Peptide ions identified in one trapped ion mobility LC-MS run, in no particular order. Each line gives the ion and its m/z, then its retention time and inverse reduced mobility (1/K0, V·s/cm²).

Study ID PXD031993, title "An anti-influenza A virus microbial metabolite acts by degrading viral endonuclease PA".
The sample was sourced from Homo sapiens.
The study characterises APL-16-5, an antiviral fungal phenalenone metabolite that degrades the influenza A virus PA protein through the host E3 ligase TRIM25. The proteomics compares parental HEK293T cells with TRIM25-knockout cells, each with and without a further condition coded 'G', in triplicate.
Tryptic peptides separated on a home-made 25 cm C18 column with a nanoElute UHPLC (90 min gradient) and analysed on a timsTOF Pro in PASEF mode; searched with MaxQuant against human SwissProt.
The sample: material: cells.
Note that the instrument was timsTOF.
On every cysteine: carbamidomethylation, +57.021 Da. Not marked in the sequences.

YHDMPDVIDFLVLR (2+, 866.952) RT 83.4 min; 1/K0 = 1.102
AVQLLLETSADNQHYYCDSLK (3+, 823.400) RT 54.0 min; 1/K0 = 1.042
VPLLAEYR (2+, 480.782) RT 41.6 min; 1/K0 = 0.856
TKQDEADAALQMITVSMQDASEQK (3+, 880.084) RT 74.1 min; 1/K0 = 0.983
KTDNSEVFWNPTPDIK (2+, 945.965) RT 48.4 min; 1/K0 = 1.138
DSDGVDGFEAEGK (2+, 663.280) RT 24.3 min; 1/K0 = 0.943
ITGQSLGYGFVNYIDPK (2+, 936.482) RT 69.9 min; 1/K0 = 1.147
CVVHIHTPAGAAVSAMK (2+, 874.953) RT 28.8 min; 1/K0 = 1.120
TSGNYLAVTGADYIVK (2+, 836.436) RT 55.6 min; 1/K0 = 1.081
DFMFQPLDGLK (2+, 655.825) RT 76.4 min; 1/K0 = 0.952
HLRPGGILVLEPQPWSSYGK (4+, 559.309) RT 57.9 min; 1/K0 = 0.924
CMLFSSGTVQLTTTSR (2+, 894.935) RT 55.8 min; 1/K0 = 1.119
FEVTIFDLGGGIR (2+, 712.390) RT 81.1 min; 1/K0 = 0.997
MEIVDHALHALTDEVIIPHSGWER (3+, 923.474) RT 75.4 min; 1/K0 = 1.094
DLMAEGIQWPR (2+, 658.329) RT 63.0 min; 1/K0 = 0.960
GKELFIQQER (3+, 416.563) RT 18.2 min; 1/K0 = 0.779
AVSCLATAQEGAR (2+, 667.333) RT 16.9 min; 1/K0 = 0.965
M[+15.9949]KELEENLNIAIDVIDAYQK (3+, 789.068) RT 77.3 min; 1/K0 = 0.951
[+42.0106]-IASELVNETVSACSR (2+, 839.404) RT 47.3 min; 1/K0 = 1.119
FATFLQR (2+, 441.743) RT 40.3 min; 1/K0 = 0.787
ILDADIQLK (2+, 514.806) RT 42.4 min; 1/K0 = 0.869
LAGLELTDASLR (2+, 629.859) RT 54.4 min; 1/K0 = 0.942
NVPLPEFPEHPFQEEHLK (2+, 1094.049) RT 53.4 min; 1/K0 = 1.228
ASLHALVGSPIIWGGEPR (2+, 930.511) RT 62.1 min; 1/K0 = 1.172
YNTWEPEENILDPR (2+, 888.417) RT 58.7 min; 1/K0 = 1.142
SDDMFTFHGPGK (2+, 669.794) RT 37.3 min; 1/K0 = 0.967
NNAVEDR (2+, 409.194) RT 7.2 min; 1/K0 = 0.767
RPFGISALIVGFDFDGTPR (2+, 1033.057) RT 82.6 min; 1/K0 = 1.197
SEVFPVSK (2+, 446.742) RT 25.4 min; 1/K0 = 0.772
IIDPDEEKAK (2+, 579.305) RT 9.7 min; 1/K0 = 0.929
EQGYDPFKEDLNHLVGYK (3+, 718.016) RT 56.3 min; 1/K0 = 0.925
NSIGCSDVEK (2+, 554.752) RT 9.7 min; 1/K0 = 0.895
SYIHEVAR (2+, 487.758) RT 10.9 min; 1/K0 = 0.852
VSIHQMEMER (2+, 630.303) RT 21.7 min; 1/K0 = 0.956
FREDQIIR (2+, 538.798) RT 21.4 min; 1/K0 = 0.891
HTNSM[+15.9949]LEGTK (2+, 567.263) RT 9.3 min; 1/K0 = 0.922
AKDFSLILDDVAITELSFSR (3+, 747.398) RT 85.8 min; 1/K0 = 0.921
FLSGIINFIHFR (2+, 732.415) RT 80.7 min; 1/K0 = 1.074
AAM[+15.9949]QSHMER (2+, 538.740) RT 8.6 min; 1/K0 = 0.901